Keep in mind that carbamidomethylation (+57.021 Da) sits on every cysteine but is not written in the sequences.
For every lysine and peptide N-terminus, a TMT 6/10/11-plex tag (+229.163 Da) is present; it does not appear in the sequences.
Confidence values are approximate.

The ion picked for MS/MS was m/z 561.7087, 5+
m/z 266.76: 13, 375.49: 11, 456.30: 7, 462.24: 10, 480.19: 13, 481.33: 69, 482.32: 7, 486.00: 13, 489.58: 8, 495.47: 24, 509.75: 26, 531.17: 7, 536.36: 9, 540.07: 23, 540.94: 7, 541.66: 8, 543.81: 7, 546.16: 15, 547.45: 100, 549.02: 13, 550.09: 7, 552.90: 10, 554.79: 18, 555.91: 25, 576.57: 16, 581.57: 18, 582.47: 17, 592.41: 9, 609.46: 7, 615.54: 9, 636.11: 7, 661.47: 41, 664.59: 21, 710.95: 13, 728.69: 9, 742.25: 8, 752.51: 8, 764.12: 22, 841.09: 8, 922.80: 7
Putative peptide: IHTGEKPYVCTVPGCDKR
Estimated probability: 95%
Elemental formula: C114[13C]12H205N30[15N]3O34S2
Monoisotopic mass: 2803.5082 Da
Mass error: -0.4 ppm
Bonds covered: 6 of 17
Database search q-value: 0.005
Species: Homo sapiens
Measured neutral mass: 2803.507 Da
Assignments:
266.76	y2++
481.33	y6++
661.47	y9++
710.95	y10++
841.09	y12++
480.19	b2+
495.47	b9+++
922.80	b12++
615.54	b12+++
462.24	b2-H2O+
581.57	y8++ or b3+
742.25	y15+++ or b9++

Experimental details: Sample species: Homo sapiens. Conditions of this sample: fraction: 18. Digest: trypsin. Mass spectrometer Orbitrap Fusion Lumos, fragmentation CID. Expect fragment mass errors of up to 0.5 m/z.